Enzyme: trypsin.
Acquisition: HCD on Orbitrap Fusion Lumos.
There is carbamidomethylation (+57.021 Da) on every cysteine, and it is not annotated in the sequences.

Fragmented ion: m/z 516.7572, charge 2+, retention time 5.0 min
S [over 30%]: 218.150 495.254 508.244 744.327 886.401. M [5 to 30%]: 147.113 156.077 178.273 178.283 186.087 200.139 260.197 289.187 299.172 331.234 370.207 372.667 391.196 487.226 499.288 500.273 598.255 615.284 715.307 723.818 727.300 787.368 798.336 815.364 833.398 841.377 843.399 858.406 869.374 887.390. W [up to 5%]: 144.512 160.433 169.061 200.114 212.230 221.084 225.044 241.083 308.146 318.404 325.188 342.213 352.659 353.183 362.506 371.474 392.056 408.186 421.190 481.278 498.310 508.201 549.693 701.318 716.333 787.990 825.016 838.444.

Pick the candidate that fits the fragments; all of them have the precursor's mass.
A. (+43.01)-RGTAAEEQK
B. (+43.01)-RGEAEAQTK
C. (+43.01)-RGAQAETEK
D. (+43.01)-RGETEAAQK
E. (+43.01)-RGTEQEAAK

E
How many b and y ions does each candidate match? 4 for A, 4 for B, 4 for C, 5 for D and 13 for E.

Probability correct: 85%
Peak annotations:
mz,ion
147.113,y1+
200.114,b1+
200.139,y2-H2O+
218.150,y2+
289.187,y3+
308.146,b5++
372.667,b6++
408.186,b7++
487.226,b4+
508.244,parent-NH3++
598.255,b5-NH3+
615.284,b5+
716.333,a6+
727.300,b6-NH3+
744.327,b6+
787.368,a7+
798.336,b7-NH3+
815.364,b7+
833.398,y8+
858.406,a8+
869.374,b8-NH3+
886.401,b8+